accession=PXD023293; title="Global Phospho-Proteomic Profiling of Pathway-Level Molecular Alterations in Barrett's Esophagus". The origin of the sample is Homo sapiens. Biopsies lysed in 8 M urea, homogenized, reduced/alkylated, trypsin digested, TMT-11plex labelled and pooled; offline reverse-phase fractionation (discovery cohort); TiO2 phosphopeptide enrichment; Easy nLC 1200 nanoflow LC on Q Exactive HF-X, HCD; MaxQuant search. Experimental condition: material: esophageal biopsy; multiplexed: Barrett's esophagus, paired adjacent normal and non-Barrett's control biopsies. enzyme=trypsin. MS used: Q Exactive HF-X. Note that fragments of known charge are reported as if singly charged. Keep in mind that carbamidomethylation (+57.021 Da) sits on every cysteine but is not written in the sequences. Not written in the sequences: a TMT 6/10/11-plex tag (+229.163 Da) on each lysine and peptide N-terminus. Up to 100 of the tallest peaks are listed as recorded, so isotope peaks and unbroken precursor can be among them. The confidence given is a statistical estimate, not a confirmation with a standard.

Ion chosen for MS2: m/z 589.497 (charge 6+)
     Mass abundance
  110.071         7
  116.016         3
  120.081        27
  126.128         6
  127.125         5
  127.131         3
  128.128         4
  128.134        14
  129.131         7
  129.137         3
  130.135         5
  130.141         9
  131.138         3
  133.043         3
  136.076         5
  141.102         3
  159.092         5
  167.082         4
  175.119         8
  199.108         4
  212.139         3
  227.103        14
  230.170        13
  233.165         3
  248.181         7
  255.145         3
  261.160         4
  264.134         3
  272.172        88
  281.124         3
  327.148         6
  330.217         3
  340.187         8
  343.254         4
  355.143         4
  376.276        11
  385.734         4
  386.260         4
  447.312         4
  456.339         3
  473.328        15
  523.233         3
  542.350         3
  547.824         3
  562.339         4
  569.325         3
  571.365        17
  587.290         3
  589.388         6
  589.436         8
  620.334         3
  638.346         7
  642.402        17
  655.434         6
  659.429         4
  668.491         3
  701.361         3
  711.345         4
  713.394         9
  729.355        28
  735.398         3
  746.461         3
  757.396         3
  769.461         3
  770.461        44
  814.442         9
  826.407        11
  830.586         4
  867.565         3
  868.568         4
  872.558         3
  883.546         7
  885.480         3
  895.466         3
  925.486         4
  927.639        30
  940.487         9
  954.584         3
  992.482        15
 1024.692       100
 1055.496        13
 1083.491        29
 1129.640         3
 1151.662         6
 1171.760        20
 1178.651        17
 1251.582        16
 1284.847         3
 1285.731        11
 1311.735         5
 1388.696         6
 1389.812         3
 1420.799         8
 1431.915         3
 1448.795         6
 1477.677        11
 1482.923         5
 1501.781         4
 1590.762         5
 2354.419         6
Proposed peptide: THTCPPCPAPELLGGPSVFLFPPKPK [0.99]
Elemental formula: C156[13C]12H262N35[15N]3O40S2; Monoisotopic mass: 3530.9391 Da; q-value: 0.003; Neutral mass: 3530.938 Da
Fragment ions: 1024.692 (y(5)) | 927.639 (y(4)) | 1083.491 (b(7)) | 729.355 (b(4)) | 120.081 (immonium F) | 1171.760 (y(6)) | 1251.582 (b(9)) | 992.482 (b(17)-H2O^2) | 473.328 (y(2)) | 128.134 (tag reporter) | 1055.496 (a(7)) | 230.170 (intact tag) | 1477.677 (b(11)) | 376.276 (y(1)) | 826.407 (b(5)) | 130.141 (tag reporter) | 340.187 (int(PEL)) | 129.131 (tag reporter) | 110.071 (immonium H) | 126.128 (tag reporter) | 127.125 (tag reporter) | 130.135 (tag reporter) | 1590.762 (b(12)) | 355.143 (int(CPP)) | 830.586 (y(3)) | 711.345 (b(4)-H2O) | 128.128 (tag reporter) | 1431.915 (y(8)) | 127.131 (tag reporter) | 701.361 (a(4)) | 523.233 (int(PPCPA)) | 133.043 (immonium C(cam)) | 131.138 (tag reporter) | 569.325 (b(3)) | 1284.847 (y(7)) | 129.137 (tag reporter)